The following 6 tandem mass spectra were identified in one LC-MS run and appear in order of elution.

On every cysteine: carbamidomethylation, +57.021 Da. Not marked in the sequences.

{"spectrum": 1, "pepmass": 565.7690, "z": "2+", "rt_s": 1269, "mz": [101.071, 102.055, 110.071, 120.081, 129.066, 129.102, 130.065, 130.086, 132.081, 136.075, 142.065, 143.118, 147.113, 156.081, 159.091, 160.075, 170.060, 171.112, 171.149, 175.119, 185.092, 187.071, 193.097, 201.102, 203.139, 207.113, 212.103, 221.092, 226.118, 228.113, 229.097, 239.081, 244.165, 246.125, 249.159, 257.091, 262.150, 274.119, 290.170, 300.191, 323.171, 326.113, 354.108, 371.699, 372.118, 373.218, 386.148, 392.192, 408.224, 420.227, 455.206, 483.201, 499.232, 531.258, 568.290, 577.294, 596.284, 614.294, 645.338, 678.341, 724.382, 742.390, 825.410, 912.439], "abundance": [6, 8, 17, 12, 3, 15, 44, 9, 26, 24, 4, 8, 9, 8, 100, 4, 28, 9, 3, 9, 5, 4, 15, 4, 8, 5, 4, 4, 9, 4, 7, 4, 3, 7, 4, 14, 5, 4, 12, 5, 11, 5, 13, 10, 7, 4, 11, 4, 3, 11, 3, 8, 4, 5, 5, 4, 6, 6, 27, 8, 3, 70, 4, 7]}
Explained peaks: 147.113 y1, 420.227 y3, 645.338 y5, 323.171 y5++, 742.390 y6, 371.699 y6++, 274.119 b2, 129.102 y1-H2O, 130.086 y1-NH3, 531.258 y4-NH3, 246.125 a2, 386.148 internal PQC, 483.201 internal PPQC, 499.232 internal PQCI, 596.284 internal PPQCI, 101.071 immonium Q, 159.091 immonium W
Rank 1: WSDPPQCIK
Confidence: 99%
Alternatives: nothing close
Elemental formula: C50H75N13O15S; Cleavages seen: 5 of 8; Precursor neutral mass: 1129.523 Da

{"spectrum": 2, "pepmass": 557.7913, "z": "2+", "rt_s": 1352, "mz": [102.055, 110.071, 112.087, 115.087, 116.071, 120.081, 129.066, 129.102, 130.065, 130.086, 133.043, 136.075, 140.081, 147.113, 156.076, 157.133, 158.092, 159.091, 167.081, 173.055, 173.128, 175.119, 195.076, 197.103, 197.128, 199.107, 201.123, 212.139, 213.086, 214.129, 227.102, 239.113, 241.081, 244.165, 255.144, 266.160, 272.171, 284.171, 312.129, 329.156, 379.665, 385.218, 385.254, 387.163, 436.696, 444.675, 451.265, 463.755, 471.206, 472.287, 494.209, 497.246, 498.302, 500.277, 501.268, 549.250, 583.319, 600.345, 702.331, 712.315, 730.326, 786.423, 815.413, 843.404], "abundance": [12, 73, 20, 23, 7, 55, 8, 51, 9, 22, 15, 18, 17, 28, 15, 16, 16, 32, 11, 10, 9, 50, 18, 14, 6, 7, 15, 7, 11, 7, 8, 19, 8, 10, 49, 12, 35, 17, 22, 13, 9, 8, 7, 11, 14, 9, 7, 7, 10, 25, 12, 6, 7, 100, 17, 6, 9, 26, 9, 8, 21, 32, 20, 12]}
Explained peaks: 175.119 y1, 272.171 y2, 385.254 y3, 472.287 y4, 600.345 y5, 786.423 y6, 500.277 y8++, 173.055 b2, 329.156 b3, 730.326 b6, 843.404 b7, 158.092 y1-NH3, 255.144 y2-NH3, 583.319 y5-NH3, 312.129 b3-NH3, 712.315 b6-H2O, 702.331 a6, 815.413 a7, 112.087 immonium R-NH3, 159.091 immonium W
Rank 1: DGRWQSIPR
Confidence: 99%
Alternatives: nothing close
Elemental formula: C48H75N17O14; Cleavages seen: 8 of 8; Precursor neutral mass: 1113.568 Da

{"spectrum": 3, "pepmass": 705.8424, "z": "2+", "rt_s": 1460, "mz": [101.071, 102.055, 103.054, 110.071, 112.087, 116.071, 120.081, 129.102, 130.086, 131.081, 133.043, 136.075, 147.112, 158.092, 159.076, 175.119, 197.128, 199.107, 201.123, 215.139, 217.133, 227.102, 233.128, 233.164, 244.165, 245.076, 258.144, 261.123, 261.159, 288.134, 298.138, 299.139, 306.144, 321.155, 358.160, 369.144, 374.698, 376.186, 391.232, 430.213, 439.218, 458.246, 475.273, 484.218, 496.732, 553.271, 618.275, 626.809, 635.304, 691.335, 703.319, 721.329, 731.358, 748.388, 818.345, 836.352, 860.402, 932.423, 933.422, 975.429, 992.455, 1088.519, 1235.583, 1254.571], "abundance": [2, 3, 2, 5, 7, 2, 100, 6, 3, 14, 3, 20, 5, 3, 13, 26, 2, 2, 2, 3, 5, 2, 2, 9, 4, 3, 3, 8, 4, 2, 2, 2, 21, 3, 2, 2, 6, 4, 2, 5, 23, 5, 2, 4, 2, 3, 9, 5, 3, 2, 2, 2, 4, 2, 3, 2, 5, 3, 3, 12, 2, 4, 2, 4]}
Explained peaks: 175.119 y1, 475.273 y4, 635.304 y5, 748.388 y6, 374.698 y6++, 439.218 y7++, 992.455 y8, 496.732 y8++, 553.271 y9++, 626.809 y10++, 159.076 b2, 306.144 b3, 158.092 y1-NH3, 458.246 y4-NH3, 618.275 y5-NH3, 731.358 y6-NH3, 860.402 y7-NH3, 430.213 y7-H2O++, 1088.519 y9-NH3, 1235.583 y10-NH3, 288.134 b3-H2O, 975.429 b9-H2O, 131.081 a2, 233.164 internal FI-CO, 245.076 internal DE, 261.159 internal FI, 358.160 internal IDE, 376.186 internal FID, 102.055 immonium E, 112.087 immonium R-NH3, 120.081 immonium F, 133.043 immonium C(cam)
Rank 1: SAFIDELCGSRR
Confidence: 98%
Alternatives: nothing close
Elemental formula: C58H95N19O20S; Cleavages seen: 8 of 11; Precursor neutral mass: 1409.670 Da

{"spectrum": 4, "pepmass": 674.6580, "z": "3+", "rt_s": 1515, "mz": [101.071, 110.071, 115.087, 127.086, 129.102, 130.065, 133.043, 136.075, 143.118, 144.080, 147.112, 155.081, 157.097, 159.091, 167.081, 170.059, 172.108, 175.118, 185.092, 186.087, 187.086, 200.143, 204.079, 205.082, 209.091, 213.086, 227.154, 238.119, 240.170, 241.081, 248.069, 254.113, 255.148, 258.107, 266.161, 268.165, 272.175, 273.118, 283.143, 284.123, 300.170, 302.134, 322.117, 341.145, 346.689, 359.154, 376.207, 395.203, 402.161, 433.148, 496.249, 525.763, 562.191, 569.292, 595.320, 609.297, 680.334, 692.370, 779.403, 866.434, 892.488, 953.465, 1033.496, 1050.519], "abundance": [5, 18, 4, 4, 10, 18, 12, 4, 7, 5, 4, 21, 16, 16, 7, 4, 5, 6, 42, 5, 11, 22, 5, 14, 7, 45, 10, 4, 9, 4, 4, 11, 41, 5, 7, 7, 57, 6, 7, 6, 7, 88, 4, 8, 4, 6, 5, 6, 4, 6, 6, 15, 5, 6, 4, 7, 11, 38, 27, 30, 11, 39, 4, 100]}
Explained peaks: 205.082 y2, 302.134 y3, 569.292 y6, 266.161 b2, 395.203 b3, 609.297 b5, 680.334 b6, 779.403 b7, 892.488 b8, 284.123 y3-H2O, 268.165 internal PGL, 273.118 internal SGQ, 402.161 internal SGQE, 433.148 internal CSGQ, 101.071 immonium Q, 110.071 immonium H, 133.043 immonium C(cam)
Rank 1: HKEDVAVICSGQEPGLPDA
Confidence: 98%
Alternatives: nothing close
Elemental formula: C85H136N24O31S; Cleavages seen: 9 of 18; Precursor neutral mass: 2020.952 Da
Probable second peptide in the scan: WLPSSSPVTGYR/2 at m/z 675.35, with 175.118 y1, 300.170 b2, 496.249 y4, 595.320 y5, 692.370 y6, 866.434 y8, 953.465 y9, 1050.519 y10

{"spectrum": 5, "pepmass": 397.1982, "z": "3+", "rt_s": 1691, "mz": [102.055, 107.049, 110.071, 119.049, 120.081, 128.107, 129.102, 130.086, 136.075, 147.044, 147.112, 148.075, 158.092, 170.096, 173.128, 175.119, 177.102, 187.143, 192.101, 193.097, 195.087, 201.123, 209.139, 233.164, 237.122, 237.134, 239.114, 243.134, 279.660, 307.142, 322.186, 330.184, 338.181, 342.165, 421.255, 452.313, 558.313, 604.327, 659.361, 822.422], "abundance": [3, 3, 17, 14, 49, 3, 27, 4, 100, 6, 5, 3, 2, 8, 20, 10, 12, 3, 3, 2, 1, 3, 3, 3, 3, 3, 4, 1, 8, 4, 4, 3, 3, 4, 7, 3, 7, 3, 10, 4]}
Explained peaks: 175.119 y1, 322.186 y2, 421.255 y3, 558.313 y4, 279.660 y4++, 659.361 y5, 330.184 y5++, 822.422 y6, 158.092 y1-NH3, 193.097 a2, 209.139 internal HV-CO, 237.134 internal HV, 239.114 internal TH, 338.181 internal THV, 110.071 immonium H, 120.081 immonium F, 136.075 immonium Y
Rank 1: YGFYTHVFR
Confidence: 99%
Alternatives: nothing close
Elemental formula: C59H76N14O13; Cleavages seen: 6 of 8; Precursor neutral mass: 1188.573 Da

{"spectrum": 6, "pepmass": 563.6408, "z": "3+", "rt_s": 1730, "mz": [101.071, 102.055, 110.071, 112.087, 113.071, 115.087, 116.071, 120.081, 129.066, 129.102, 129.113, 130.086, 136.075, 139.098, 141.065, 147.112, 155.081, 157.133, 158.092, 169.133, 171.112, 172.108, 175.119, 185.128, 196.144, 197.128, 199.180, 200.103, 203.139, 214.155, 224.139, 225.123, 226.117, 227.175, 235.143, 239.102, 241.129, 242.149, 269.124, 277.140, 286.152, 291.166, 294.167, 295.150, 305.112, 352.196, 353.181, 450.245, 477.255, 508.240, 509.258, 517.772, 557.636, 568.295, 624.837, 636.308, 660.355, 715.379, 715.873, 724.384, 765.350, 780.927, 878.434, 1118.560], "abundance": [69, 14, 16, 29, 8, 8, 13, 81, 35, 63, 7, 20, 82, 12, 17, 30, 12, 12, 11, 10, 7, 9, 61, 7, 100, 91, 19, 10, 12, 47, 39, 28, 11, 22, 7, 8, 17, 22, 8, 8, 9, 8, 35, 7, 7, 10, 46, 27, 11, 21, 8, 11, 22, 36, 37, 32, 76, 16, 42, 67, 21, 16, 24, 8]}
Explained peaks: 175.119 y1, 450.245 y3, 636.308 y5, 765.350 y6, 878.434 y7, 517.772 y8++, 568.295 y9++, 624.837 y10++, 660.355 y11++, 724.384 y12++, 780.927 y13++, 242.149 b2, 158.092 y1-NH3, 286.152 y2-NH3, 509.258 y8-NH3++, 1118.560 y9-NH3, 715.379 y12-H2O++, 715.873 y12-NH3++, 224.139 b2-H2O, 225.123 b2-NH3, 352.196 b3-H2O, 353.181 b3-NH3, 101.071 a1, 214.155 a2, 557.636 precursor-H2O+++, 157.133 internal AL-CO, 172.108 internal QA-CO, 185.128 internal AL, 200.103 internal QA, 102.055 immonium E, 112.087 immonium R-NH3, 120.081 immonium F, 129.113 immonium R
Rank 1: QLQALTRLEGEFQR
Confidence: 99%
Alternatives: nothing close
Elemental formula: C73H121N23O23; Cleavages seen: 11 of 13; Precursor neutral mass: 1687.901 Da

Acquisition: Source organism: Equus caballus. Synovial fluid treated with hyaluronidase and filtered; native or ProteoMiner-depleted; trypsin (plus Lys-C for depleted) digestion; nanoLC Q Exactive, 60, 90 or 120 min gradients. The sample: material: synovial fluid; extract: ProteoMiner depleted. The sample was digested using trypsin. The instrument used was Q Exactive.